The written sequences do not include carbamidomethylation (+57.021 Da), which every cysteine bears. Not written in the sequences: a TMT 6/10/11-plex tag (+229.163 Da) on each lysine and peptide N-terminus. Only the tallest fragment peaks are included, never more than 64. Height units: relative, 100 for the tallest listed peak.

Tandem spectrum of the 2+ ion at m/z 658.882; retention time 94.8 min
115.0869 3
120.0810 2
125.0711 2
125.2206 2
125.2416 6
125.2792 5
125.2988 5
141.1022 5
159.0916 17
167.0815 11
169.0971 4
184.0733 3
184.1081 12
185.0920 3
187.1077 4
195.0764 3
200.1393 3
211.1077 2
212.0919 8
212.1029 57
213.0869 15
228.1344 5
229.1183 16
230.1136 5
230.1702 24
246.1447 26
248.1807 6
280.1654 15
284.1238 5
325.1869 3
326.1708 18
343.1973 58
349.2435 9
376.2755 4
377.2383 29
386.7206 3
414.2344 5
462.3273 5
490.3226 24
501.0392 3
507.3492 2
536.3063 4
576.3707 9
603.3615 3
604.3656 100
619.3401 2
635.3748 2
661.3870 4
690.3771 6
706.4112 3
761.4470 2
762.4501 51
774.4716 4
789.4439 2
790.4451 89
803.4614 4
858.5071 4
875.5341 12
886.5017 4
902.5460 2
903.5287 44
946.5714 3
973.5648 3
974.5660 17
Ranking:
  FLNWLAPNL	firm
Formula: C62[13C]4H98N13[15N]O14
Theoretical neutral mass: 1315.7491 Da
Explained intensity: 80%
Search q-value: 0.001
Species: Gadus morhua
Measured neutral mass: 1315.749 Da
Residues whose order the peaks leave open: N8-L9
Fragment ions: 604.3656 -> b3+; 790.4451 -> b4+; 343.1973 -> y3+; 212.1029 -> int PN; 762.4501 -> a4+; 903.5287 -> b5+; 377.2383 -> b1+; 246.1447 -> y2+; 490.3226 -> b2+; 230.1702 -> tag ion; 326.1708 -> y3-NH3+; 974.5660 -> b6+; 159.0916 -> W immonium; 229.1183 -> y2-NH3+; 875.5341 -> a5+; 184.1081 -> int PN-CO; 349.2435 -> a1+; 576.3707 -> a3+; 414.2344 -> y4+; 141.1022 -> int AP-CO; 462.3273 -> a2+; 228.1344 -> y2-H2O+; 169.0971 -> int AP; 886.5017 -> b5-NH3+; 325.1869 -> y3-H2O+; 946.5714 -> a6+; 120.0810 -> F immonium

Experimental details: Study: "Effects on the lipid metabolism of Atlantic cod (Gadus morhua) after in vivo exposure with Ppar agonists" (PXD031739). The material is from Gadus morhua. Experimental condition: material: liver. The protein sample was treated with trypsin for digestion. Peptides were fragmented with HCD and the spectra were recorded on Q Exactive.